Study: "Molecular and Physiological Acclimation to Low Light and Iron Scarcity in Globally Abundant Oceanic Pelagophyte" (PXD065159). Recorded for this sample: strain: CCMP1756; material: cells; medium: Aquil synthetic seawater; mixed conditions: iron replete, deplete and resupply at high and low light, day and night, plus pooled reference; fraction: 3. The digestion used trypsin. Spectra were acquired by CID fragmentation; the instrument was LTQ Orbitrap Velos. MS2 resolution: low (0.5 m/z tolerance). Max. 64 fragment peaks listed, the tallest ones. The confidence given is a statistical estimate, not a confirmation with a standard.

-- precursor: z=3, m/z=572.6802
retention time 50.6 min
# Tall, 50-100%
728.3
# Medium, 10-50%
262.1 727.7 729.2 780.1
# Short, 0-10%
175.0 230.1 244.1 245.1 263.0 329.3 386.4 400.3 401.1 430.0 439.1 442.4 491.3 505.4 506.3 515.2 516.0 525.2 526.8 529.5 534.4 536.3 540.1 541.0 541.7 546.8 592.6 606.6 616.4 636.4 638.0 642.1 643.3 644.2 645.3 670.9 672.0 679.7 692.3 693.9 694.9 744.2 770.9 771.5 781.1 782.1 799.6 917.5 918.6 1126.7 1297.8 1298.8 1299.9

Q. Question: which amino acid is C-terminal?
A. Arginine (R)

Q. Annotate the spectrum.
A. y2 262.1 | y6 636.4 | y9 917.5 | b1 329.3 | b2 442.4 | b3++ 400.3 | b6++ 541.0 | b7++ 606.6 | b8++ 642.1 | b10++ 728.3 | y9 iso1 918.6

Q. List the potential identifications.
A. [TMT6plex]-VLK[TMT6plex]PLAMAGDSR
Estimated confidence: very strong, 99%
Next best: nothing close